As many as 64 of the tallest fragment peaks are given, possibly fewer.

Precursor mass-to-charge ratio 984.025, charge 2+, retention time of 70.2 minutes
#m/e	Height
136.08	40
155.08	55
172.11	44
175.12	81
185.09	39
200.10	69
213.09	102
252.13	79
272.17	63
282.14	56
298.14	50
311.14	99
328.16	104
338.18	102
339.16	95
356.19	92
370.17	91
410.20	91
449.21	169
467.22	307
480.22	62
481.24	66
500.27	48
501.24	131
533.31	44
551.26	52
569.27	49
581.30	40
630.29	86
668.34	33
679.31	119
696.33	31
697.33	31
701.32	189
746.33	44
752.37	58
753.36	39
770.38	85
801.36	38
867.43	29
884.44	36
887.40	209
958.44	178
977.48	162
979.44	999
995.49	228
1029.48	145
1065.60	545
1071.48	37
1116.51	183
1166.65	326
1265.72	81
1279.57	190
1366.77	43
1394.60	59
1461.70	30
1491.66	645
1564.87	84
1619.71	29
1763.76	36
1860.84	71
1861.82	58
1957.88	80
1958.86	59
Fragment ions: 175.12 = y1 +R; 272.17 = y2 +P; 1065.60 = y10; 533.31 = y10++; 1166.65 = y11 +T; 1265.72 = y12 +V; 1366.77 = y13 +T; 1564.87 = y15 +PT; 298.14 = b3-H2O; 884.44 = b9-H2O
Suggested sequence: DSISPTTVTPPSQSLLAPR
Confidence: 0.90
Share of listed intensity explained: 18%
Cleavages seen: 7 of 18
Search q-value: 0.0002
Protein match: Methylcytosine dioxygenase TET2 (Tet2, Q4JK59)
Probable second peptide in the scan: QAQVATGGGPGAPPGSQPDYSAAWAEYYR/3 at m/z 984.79, with 200.10 = b2; 328.16 = b3; 338.18 = y2; 501.24 = y3; 630.29 = y4; 701.32 = y5; 770.38 = b9; 867.43 = b10; 887.40 = y6; 958.44 = y7; 995.49 = b12; 1029.48 = y8; 1116.51 = y9; 1279.57 = y10; 1394.60 = y11; 1461.70 = b17; 1491.66 = y12; 1619.71 = y13; 1763.76 = y15

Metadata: The sample was sourced from Mus musculus. Experimental condition: material: nuclear extract; extract: GFP-trap immunoprecipitate. Proteins were digested with trypsin. Instrument: Q Exactive HF-X, HCD.